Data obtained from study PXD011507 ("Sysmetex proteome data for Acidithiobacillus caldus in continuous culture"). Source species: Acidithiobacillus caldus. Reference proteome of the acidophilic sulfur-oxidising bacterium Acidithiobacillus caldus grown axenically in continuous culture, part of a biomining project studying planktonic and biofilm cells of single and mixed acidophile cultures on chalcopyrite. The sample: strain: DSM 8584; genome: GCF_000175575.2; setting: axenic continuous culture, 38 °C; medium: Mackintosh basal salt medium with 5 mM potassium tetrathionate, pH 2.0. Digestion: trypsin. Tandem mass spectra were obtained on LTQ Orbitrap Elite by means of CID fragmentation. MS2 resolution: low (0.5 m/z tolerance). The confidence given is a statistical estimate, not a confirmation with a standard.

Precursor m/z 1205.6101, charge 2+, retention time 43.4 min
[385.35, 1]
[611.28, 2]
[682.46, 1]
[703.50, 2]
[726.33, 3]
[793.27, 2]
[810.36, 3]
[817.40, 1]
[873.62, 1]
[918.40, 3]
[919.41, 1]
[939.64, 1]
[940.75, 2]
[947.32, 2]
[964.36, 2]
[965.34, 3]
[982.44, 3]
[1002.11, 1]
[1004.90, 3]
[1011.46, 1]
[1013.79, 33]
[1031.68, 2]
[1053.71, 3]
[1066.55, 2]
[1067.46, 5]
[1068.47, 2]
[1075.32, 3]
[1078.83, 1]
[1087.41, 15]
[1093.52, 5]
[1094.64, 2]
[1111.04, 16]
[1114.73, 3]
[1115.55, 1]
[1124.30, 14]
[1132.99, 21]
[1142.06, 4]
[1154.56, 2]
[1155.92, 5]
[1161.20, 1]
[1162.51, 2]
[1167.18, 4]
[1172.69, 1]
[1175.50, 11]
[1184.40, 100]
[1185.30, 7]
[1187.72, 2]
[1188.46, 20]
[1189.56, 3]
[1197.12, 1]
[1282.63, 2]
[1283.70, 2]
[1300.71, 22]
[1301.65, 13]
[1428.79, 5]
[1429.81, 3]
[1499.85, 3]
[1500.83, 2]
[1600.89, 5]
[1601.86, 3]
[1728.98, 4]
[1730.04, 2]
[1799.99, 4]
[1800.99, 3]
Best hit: [Carbamyl]-GHFPEAGATAKPATLTNAQLEDK
Confidence: fairly confident
Chemical formula: C104H164N30O36 | Precursor error: +5.5 ppm | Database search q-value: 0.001 | Source protein: Thiol peroxidase (tpx, A0A1E7YY68) | Residues: 14-36 | Measured neutral mass: 2409.206 Da | Order taken from the database: P4-E5, G7-A8, P12-L15, N17-D22
Interpreted peaks: y(7) at 817.40; y(8) at 918.40; y(12) at 1300.71; y(13) at 1428.79; y(14) at 1499.85; y(15) at 1600.89; y(17) at 1728.98; y(18) at 1799.99; y(20)++ at 1013.79; y(21)++ at 1087.41; y(22)++ at 1155.92; b(5) at 611.28; b(8) at 810.36; b(10) at 982.44; b(22)++ at 1132.99; y(10)-H2O at 1114.73; b(10)-H2O at 964.36; b(11)-NH3 at 1093.52; y(8) 13C at 919.41; b(11)-NH3 13C at 1094.64; y(12) 13C at 1301.65; y(13) 13C at 1429.81; y(14) 13C at 1500.83; y(15) 13C at 1601.86; y(17) 13C at 1730.04; y(18) 13C at 1800.99